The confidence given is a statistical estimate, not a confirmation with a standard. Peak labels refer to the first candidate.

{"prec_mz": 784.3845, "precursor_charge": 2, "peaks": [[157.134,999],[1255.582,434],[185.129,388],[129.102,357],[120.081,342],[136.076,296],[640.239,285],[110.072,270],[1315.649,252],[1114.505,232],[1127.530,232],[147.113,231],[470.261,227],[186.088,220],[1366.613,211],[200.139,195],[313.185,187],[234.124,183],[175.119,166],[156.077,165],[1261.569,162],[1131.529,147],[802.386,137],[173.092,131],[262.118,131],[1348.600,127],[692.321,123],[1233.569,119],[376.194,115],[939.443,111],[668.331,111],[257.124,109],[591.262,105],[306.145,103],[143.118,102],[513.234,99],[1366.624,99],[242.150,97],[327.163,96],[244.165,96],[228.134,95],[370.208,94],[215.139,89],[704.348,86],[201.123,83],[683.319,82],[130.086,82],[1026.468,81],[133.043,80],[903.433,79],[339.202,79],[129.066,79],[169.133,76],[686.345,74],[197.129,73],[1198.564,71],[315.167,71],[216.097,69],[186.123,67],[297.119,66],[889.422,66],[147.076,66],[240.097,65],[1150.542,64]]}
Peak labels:
802.39 → y7
939.44 → y8
1026.47 → y9
1127.53 → y10
1198.56 → y11
1255.58 → y12
692.32 → y13++
185.13 → b2
313.19 → b3
370.21 → b4
903.43 → b9
1315.65 → b13
591.26 → y11-NH3++
1366.61 → y13-NH3
683.32 → y13-H2O++
157.13 → a2
129.07 → int. GA
173.09 → int. AT
186.09 → int. QG
234.12 → int. NF-CO
242.15 → int. IQ
257.12 → int. QGA
262.12 → int. NF
110.07 → immonium H
120.08 → immonium F
Candidate: AIQGATSHHLGQNFS (0.99)
Modifications: none
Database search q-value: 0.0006
Termini: one end was not made by the enzyme
Order not shown by the fragments: A1-I2, L10-N13, F14-S15

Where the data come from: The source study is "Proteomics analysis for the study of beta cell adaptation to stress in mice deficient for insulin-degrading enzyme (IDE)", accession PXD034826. Organism of origin: Mus musculus. Recorded for this sample: strain: NOD; material: pancreatic islets. Enzymatic digestion was performed using trypsin. Source instrument: timsTOF. The peak lists were processed by MaxQuant, which moves fragments of known charge to their 1+ m/z.